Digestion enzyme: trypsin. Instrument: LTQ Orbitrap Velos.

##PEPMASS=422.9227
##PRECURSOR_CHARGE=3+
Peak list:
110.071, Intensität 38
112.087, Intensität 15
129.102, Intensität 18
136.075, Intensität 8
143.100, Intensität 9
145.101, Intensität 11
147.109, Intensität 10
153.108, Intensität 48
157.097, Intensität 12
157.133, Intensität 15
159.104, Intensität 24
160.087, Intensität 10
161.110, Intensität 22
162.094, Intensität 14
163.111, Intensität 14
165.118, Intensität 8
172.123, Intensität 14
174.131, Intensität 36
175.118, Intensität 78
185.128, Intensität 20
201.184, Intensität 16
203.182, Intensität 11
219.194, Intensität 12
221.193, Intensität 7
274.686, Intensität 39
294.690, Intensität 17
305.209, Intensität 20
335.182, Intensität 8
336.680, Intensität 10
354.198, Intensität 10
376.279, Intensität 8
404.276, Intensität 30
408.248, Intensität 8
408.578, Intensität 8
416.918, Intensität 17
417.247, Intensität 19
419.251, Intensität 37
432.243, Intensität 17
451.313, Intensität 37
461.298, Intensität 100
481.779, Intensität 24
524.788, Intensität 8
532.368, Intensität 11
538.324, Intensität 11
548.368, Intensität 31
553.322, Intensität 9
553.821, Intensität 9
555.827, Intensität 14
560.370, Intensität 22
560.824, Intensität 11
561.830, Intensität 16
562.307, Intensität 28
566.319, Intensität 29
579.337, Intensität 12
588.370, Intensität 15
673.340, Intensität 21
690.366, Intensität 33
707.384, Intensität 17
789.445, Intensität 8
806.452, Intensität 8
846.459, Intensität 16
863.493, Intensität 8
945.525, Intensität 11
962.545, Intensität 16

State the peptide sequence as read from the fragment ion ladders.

The precursor at m/z 422.9227, charge 3+, has a neutral mass of 1265.746 Da.

Take water plus a proton (19.018) as the start and read the y series from the C-terminus:
y1 175.118: +156.100 = R
y(n) 579.337: +404.219 = a stretch of undetermined residues
y(n) 707.384: +128.047 = Q
y(n) 806.452: +99.068 = V
y(n) 863.493: +57.041 = G
Delta (MH+ - last y): 403.26 = V with the terminal +304.21

b series from the N-terminal end, starting value H+ (1.007):
b1 404.276: +403.269 = V with the terminal +304.21
b2 461.298: +57.022 = G
b3 560.370: +99.072 = V

From these steps alone: [iTRAQ8plex]-VGVQ(404.219 Da)R.

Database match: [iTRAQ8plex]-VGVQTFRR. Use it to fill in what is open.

404.219 Da is TFR, whose residues add up to 404.217.
The whole peptide comes to 1265.751 Da, against 1265.746 measured.

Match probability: 98%
Annotation: 175.118: y1 | 579.337: y4 | 707.384: y5 | 354.198: y5²⁺ | 806.452: y6 | 863.493: y7 | 432.243: y7²⁺ | 404.276: b1 | 461.298: b2 | 560.370: b3 | 562.307: y4-NH3 | 690.366: y5-NH3 | 789.445: y6-NH3 | 846.459: y7-NH3 | 538.324: b7-NH3²⁺ | 376.279: a1 | 532.368: a3 | 416.918: p-H2O³⁺ | 417.247: p-NH3³⁺ | 112.087: R-NH3 immonium | 305.209: tag ion